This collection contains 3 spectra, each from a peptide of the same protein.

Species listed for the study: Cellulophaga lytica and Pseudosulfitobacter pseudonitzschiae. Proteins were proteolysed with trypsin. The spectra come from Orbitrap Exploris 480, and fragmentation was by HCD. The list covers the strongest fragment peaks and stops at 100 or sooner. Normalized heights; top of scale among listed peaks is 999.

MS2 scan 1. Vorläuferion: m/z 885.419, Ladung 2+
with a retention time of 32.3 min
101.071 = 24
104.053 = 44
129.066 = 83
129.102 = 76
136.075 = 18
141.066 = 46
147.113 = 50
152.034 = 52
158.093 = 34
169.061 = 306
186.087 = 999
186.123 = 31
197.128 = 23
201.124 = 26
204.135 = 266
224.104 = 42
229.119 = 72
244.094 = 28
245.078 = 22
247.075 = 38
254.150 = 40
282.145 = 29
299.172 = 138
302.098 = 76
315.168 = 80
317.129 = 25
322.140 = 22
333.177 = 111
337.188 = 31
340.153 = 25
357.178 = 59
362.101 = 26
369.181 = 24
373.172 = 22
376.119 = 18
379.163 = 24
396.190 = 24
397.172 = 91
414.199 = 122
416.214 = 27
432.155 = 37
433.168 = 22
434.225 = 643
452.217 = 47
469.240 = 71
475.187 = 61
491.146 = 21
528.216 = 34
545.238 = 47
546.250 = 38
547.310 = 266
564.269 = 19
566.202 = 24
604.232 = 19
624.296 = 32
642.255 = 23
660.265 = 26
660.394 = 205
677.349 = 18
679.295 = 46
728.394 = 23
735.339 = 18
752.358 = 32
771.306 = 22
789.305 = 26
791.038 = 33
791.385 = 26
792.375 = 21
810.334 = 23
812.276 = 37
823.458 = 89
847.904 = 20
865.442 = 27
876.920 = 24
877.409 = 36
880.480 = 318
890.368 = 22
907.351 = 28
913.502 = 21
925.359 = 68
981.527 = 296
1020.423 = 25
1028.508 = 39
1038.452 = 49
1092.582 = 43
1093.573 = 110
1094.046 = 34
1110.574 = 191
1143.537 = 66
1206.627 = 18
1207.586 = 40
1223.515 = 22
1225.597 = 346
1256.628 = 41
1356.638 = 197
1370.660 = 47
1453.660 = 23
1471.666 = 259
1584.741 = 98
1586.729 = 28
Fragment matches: 147.113 y1 +K, 204.135 y2 +G, 333.177 y3 +E, 434.225 y4 +T, 547.310 y5 +I, 660.394 y6 +L, 823.458 y7 +Y, 880.480 y8 +G, 981.527 y9 +T, 1110.574 y10 +E, 1225.597 y11 +D, 1356.638 y12 +M, 1471.666 y13 +D, 1584.741 y14 +L, 186.087 b2 +GQ, 299.172 b3 +L, 414.199 b4 +D, 545.238 b5 +M, 660.265 b6 +D, 789.305 b7 +E, 129.102 y1-H2O, 186.123 y2-H2O, 315.168 y3-H2O, 416.214 y4-H2O, 1207.586 y11-H2O, 1453.660 y13-H2O, 847.904 y15-H2O++, 169.061 b2-NH3, 282.145 b3-NH3, 396.190 b4-H2O, 397.172 b4-NH3, 528.216 b5-NH3, 642.255 b6-H2O, 771.306 b7-H2O, 158.093 a2, 201.124 LD-CO internal, 229.119 LD internal, 245.078 DE internal, 247.075 DM internal, 322.140 TGY internal, 357.178 QLD internal, 362.101 DMD internal, 376.119 MDE internal, 475.187 LDMD internal, 491.146 DMDE internal, 101.071 imm(Q), 104.053 imm(M), 136.075 imm(Y)
Peptide candidates:
  GQLDMDETGYLITEGK	99%

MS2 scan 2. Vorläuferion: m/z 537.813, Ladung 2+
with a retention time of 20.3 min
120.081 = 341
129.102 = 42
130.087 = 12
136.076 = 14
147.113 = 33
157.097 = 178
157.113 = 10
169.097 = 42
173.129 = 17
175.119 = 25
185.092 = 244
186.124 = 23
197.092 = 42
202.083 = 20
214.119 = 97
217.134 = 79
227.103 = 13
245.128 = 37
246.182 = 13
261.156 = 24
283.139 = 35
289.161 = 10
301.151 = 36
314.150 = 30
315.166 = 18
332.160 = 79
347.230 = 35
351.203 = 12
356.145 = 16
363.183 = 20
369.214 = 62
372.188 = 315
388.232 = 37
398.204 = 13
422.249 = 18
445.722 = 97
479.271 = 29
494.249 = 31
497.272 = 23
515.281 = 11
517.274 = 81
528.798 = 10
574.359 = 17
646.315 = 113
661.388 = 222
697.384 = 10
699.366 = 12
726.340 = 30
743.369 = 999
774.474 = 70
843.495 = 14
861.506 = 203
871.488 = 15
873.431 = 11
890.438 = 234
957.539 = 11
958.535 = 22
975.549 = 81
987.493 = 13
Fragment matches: 147.113 y1 +K, 246.182 y2 +V, 347.230 y3 +T, 574.359 y5 +NI, 661.388 y6 +S, 774.474 y7 +I, 861.506 y8 +S, 975.549 y9 +N, 214.119 b2 +VN, 301.151 b3 +S, 129.102 y1-H2O, 130.087 y1-NH3, 843.495 y8-H2O, 422.249 y8-H2O++, 957.539 y9-H2O, 479.271 y9-H2O++, 197.092 b2-NH3, 283.139 b3-H2O, 186.124 a2, 315.166 NSI internal
Peptide candidates:
  VNSISNITVK	99%
Looks chimeric with: SPFPEEVNR, charge 2, m/z 537.77; its peaks: 175.119 y1, 185.092 b2, 289.161 y2, 332.160 b3, 388.232 y3, 517.274 y4, 646.315 y5, 743.369 y6, 890.438 y7, 987.493 y8

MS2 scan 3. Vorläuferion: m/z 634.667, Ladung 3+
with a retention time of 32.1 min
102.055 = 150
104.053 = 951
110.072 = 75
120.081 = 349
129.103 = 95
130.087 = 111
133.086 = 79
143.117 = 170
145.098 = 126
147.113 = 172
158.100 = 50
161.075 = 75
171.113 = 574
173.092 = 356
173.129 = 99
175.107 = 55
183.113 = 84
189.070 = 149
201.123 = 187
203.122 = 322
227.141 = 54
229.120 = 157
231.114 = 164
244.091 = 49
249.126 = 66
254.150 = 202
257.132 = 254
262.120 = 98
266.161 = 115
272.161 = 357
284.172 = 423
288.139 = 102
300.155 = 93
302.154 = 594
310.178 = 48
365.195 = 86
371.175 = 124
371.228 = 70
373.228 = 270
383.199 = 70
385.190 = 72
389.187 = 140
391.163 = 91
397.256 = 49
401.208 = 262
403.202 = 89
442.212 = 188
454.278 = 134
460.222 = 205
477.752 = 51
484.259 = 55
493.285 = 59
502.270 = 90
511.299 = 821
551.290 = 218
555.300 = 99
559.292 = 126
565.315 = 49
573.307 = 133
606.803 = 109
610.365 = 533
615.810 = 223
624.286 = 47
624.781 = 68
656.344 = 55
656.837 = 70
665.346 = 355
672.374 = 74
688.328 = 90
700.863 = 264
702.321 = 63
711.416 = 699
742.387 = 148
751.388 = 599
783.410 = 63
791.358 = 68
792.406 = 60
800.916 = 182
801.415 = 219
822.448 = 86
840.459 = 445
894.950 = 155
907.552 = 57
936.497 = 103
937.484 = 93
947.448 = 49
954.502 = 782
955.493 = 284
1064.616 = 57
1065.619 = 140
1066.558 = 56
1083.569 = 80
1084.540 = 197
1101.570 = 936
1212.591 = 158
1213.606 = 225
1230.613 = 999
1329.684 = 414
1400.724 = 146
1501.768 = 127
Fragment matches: 147.113 y1 +K, 284.172 y2 +H, 397.256 y3 +I, 454.278 y4 +G, 511.299 y5 +G, 610.365 y6 +V, 711.416 y7 +T, 840.459 y8 +E, 954.502 y9 +N, 477.752 y9++, 1101.570 y10 +F, 551.290 y10++, 1230.613 y11 +E, 615.810 y11++, 1329.684 y12 +V, 665.346 y12++, 1400.724 y13 +A, 700.863 y13++, 1501.768 y14 +T, 751.388 y14++, 800.916 y15++ +V, 894.950 y17++ +GM, 171.113 b2 +IG, 302.154 b3 +M, 502.270 b5 +VT, 573.307 b6 +A, 672.374 b7 +V, 801.415 b8 +E, 129.103 y1-H2O, 130.087 y1-NH3, 266.161 y2-H2O, 822.448 y8-H2O, 936.497 y9-H2O, 1083.569 y10-H2O, 1084.540 y10-NH3, 1212.591 y11-H2O, 606.803 y11-H2O++, 656.344 y12-H2O++, 656.837 y12-NH3++, 742.387 y14-H2O++, 792.406 y15-NH3++, 484.259 b5-H2O, 555.300 b6-H2O, 783.410 b8-H2O, 143.117 a2, 145.098 TA-CO internal, 161.075 GM-CO internal, 173.092 TA internal, 173.129 VT-CO internal, 183.113 VT-H2O internal, 189.070 GM internal, 201.123 VT internal, 229.120 VE internal, 244.091 NE internal, 254.150 VTA-H2O internal, 262.120 FN internal, 272.161 VTA internal, 288.139 GMV internal, 300.155 AVE internal, 365.195 GGIH internal, 371.228 VTAV internal, 389.187 GMVT internal, 391.163 EFN internal, 403.202 MVTA internal, 102.055 imm(E), 104.053 imm(M), 110.072 imm(H), 120.081 imm(F)
Peptide candidates:
  IGMVTAVEFNETVGGIHK	99%

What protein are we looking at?
Thioredoxin reductase (Celly_2496, F0RI32, Cellulophaga lytica).

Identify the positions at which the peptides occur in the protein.
IGMVTAVEFNETVGGIHK (83-100), VNSISNITVK (196-205), GQLDMDETGYLITEGK (255-270).

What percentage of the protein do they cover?
The covered part amounts to 44 of 319 residues (14%).